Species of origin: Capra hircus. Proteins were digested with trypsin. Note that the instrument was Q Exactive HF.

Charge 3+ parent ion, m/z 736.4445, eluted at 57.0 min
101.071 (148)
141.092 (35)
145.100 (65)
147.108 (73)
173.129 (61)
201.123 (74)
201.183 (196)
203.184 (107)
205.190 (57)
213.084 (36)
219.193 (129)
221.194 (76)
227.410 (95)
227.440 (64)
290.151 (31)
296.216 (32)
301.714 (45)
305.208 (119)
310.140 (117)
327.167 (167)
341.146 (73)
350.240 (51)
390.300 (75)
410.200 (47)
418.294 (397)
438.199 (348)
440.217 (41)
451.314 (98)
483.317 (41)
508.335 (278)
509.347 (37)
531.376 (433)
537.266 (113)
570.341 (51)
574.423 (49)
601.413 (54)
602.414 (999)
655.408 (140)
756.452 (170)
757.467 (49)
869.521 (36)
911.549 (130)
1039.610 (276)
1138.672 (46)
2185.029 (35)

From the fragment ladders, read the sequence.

The precursor m/z of 736.4445 at charge 3+ translates to a neutral mass of 2206.312 Da.

y ladder from the C-terminus, baseline water + proton = 19.018:
y1 451.314: +432.296 = K(+304.21)
y2 508.335: +57.021 = G
y3 655.408: +147.073 = F
y4 756.452: +101.044 = T
y5 869.521: +113.069 = L/I
MH+ - last y ion: 1337.80 = a gap (residues unknown)

In the b series, reading runs from the N-terminus and begins at a proton (1.007):
b1 418.294: +417.287 = L/I with the terminal +304.21
b2 531.376: +113.082 = L/I
b3 602.414: +71.038 = A
b? 911.549: +309.135 = a gap (residues unknown)
b? 1039.610: +128.061 = Q
b? 1138.672: +99.062 = V

Across the two ladders, b 1138.672 to the complement of y 869.521: 200.13 = a gap that may be L/I + S, or T + V (this step gives no order)

Partial sequence: [+304.2054]-LLA<gap 309.135>QV<gap 200.13>LTFGK[+304.2054]. L is written for L/I.

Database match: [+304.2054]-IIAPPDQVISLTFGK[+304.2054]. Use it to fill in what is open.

Gap 309.135 -> PPD (309.132)
Gap 200.13 -> IS (200.116)
Its calculated mass is 2206.319 Da, and the precursor gives 2206.312.

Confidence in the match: near certain, 99%
Peak annotations: 451.31 (y1), 508.34 (y2), 655.41 (y3), 756.45 (y4), 869.52 (y5), 418.29 (b1), 531.38 (b2), 602.41 (b3), 911.55 (b6), 1039.61 (b7), 1138.67 (b8), 390.30 (a1), 574.42 (a3), 173.13 (internal IS-CO), 201.12 (internal IS), 213.08 (internal PD), 310.14 (internal PPD), 341.15 (internal PDQ), 438.20 (internal PPDQ), 537.27 (internal PPDQV), 101.07 (immonium Q)